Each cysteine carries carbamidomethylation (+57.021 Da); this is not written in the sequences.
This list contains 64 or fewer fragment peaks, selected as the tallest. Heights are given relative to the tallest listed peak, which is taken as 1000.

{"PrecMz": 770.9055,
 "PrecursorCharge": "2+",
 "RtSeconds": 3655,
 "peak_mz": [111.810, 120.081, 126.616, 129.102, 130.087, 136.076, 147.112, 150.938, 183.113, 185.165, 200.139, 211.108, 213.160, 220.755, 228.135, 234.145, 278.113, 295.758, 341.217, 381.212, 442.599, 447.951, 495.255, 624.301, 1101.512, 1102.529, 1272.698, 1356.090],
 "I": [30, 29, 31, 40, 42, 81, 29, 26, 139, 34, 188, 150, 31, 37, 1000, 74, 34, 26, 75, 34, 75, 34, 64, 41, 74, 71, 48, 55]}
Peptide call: LNIVSYNLENFSK
Probability correct: 0.99
Mass error: +2.0 ppm
Intensity explained: 78%
Bonds covered: 8 of 12
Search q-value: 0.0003
From protein: Endonuclease/exonuclease/phosphatase domain-containing protein (HMPREF9195_00879, A0AA87NV39)
Residues: 602-614
Residues whose order the peaks leave open: L1-N2, S5-L8
What each peak is:
147.112 y1
234.145 y2
381.212 y3
495.255 y4
624.301 y5
1101.512 y9
228.135 b2
341.217 b3
129.102 y1-H2O
130.087 y1-NH3
211.108 b2-NH3
200.139 a2
185.165 int. IV-CO
213.160 int. IV
278.113 int. YN
120.081 Imm-F
136.076 Imm-Y

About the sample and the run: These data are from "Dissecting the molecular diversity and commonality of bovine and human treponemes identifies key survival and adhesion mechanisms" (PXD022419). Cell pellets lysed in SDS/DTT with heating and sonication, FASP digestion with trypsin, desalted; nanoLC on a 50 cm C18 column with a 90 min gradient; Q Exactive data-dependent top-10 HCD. Recorded for this sample: material: cell pellet. Protease used: trypsin. Measurements were performed with Q Exactive as the instrument.